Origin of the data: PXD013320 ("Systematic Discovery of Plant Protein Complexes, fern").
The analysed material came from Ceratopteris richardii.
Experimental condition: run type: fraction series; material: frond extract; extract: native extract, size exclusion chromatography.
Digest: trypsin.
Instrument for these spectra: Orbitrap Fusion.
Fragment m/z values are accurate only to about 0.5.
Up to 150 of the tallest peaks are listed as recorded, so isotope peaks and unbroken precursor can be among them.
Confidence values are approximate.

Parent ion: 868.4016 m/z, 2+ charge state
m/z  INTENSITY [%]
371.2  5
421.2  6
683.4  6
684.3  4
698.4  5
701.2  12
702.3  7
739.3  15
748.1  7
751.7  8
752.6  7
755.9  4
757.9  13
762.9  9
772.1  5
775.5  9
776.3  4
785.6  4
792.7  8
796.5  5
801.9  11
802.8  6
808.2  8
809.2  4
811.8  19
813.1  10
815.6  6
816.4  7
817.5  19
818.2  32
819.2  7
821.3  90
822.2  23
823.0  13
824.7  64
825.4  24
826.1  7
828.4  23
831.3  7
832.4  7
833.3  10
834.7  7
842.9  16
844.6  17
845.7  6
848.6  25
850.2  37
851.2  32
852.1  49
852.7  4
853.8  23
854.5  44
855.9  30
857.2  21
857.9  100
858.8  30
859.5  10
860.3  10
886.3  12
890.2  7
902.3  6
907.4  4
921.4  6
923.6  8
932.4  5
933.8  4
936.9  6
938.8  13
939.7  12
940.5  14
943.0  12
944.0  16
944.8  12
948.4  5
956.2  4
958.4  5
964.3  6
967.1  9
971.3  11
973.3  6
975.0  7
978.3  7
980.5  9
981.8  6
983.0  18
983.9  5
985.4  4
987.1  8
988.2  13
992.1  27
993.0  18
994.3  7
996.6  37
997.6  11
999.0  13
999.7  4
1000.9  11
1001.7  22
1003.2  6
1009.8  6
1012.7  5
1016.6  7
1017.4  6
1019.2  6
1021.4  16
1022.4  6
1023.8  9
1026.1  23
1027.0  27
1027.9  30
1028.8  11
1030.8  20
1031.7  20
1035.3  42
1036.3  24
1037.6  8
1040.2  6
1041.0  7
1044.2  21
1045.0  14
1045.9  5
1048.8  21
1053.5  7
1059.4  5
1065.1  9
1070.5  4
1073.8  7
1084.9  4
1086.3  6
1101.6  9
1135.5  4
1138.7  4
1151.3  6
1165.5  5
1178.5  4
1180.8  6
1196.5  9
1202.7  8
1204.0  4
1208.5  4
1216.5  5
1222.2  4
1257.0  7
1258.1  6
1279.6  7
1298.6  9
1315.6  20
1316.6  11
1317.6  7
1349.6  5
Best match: GSLEQSVNASQTISEAD (doubtful, 30%)
Fragment ions: 421.2 is y4; 850.2 is y8; 921.4 is y9; 1035.3 is y10; 1349.6 is y13; 701.2 is b7; 886.3 is b9; 1101.6 is b11; 1202.7 is b12; 1315.6 is b13; 832.4 is y8-H2O; 833.3 is y8-NH3; 683.4 is b7-H2O; 1298.6 is b13-NH3; 859.5 is prec-H2O^2; 702.3 is b7+i; 1036.3 is y10+i; 1316.6 is b13+i